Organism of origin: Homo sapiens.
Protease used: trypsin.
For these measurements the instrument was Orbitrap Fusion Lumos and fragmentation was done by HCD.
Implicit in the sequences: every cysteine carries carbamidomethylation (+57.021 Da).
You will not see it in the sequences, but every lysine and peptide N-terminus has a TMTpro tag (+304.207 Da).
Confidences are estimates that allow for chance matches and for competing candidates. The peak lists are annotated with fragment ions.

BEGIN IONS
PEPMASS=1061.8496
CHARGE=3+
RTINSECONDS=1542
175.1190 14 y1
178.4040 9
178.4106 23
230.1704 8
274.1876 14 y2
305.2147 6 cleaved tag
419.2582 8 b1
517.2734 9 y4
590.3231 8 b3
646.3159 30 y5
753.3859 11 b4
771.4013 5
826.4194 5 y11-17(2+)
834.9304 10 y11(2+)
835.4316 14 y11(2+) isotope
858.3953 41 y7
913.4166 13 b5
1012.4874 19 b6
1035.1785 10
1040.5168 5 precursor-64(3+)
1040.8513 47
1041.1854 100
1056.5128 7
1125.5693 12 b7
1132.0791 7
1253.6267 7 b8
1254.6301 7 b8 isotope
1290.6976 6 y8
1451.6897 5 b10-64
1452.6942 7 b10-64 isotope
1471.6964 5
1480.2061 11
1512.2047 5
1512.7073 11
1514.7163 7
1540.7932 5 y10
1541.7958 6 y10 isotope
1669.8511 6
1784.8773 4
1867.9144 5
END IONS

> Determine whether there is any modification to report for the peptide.
Yes, it has oxidation on M9.

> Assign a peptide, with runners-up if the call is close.
NGNYCVLQM(+15.99)DQSYKPDENEVR
Est. probability: 99%

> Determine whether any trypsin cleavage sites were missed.
No site was missed.